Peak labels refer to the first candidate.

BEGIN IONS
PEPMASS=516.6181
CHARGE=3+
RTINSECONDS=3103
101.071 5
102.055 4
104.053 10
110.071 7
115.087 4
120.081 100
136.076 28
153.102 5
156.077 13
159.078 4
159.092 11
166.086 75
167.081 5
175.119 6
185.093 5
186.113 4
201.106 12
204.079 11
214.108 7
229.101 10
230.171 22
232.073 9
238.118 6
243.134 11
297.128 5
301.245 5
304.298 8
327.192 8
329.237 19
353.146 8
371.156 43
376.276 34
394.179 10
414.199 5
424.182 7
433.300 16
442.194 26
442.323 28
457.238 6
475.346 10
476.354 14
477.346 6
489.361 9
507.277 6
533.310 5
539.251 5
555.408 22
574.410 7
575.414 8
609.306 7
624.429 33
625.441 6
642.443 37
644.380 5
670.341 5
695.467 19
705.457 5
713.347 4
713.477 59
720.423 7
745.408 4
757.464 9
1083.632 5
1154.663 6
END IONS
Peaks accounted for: 166.086 y1 +F, 297.128 y2 +M, 394.179 y3 +P, 329.237 b1 +(+229.16)-V, 442.323 b2 +I, 555.408 b3 +I, 642.443 b4 +S, 713.477 b5 +A, 1083.632 b9, 1154.663 b10 +A, 624.429 b4-H2O, 695.467 b5-H2O, 301.245 a1, 159.078 internal SA, 167.081 internal PS-H2O, 185.093 internal PS, 201.106 internal PM-CO, 229.101 internal PM, 371.156 internal PSAD, 442.194 internal PSADA, 539.251 internal PSADAP, 104.053 imm M, 120.081 imm F, 230.171 tag ion
Sequence: (+229.16)-VIISAPSADAPMF
Confidence in the match: near certain
PTMs: a TMT 6/10/11-plex tag on the N-terminus; Formula: C68[13C]4H115N14[15N]O20S; Monoisotopic mass: 1546.8268 Da; Precursor error: +3.7 ppm; Matched intensity: 62%; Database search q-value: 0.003; Measured neutral mass: 1546.832 Da; Order taken from the database: P6-D9

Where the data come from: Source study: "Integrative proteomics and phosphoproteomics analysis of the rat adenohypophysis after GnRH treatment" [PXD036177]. Species: Rattus norvegicus. Recorded for this sample: material: adenohypophysis; multiplexed conditions: negative control and GnRH (gonadorelin) treated. Cleavage enzyme: trypsin. MS2 spectra: HCD, acquired on Q Exactive HF.